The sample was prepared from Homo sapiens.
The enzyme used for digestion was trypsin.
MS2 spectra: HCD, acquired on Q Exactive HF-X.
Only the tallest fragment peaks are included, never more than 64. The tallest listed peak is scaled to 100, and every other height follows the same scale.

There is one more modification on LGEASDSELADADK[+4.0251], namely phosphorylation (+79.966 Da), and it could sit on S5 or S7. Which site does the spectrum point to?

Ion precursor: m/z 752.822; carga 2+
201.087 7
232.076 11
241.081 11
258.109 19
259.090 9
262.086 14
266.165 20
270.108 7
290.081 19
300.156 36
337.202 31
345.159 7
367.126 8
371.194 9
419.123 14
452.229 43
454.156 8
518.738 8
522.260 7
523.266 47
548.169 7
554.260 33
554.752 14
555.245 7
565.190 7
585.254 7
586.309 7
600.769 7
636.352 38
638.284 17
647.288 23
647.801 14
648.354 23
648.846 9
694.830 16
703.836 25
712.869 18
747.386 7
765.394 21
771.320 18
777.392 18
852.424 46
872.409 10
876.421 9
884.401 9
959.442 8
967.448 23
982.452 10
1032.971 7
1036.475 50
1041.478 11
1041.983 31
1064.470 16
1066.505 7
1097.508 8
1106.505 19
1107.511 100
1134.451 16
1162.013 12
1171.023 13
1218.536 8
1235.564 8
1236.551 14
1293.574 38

The peptide is LGEAS[+79.9663]DSELADADK[+4.0251]; the site is S5. On the basis of y8 at 852.424 and y9 at 967.448, the site that fits is S5, not S7.

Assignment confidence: 99%
Assigned peaks: 201.09 internal EA | 258.11 internal GEA | 266.17 y2 | 300.16 b3 | 337.20 y3 | 371.19 b4 | 452.23 y4 | 518.74 y10-98^2+ | 523.27 y5 | 554.26 y11-98^2+ | 555.25 b6-98 | 636.35 y6 | 647.29 y13-98^2+ | 703.84 p-98^2+ | 747.39 y7-18 | 765.39 y7 | 771.32 b8-98 | 852.42 y8 | 884.40 b9-98 | 967.45 y9 | 1036.48 y10-98 | 1107.51 y11-98 | 1134.45 y10 | 1236.55 y12-98 | 1293.57 y13-98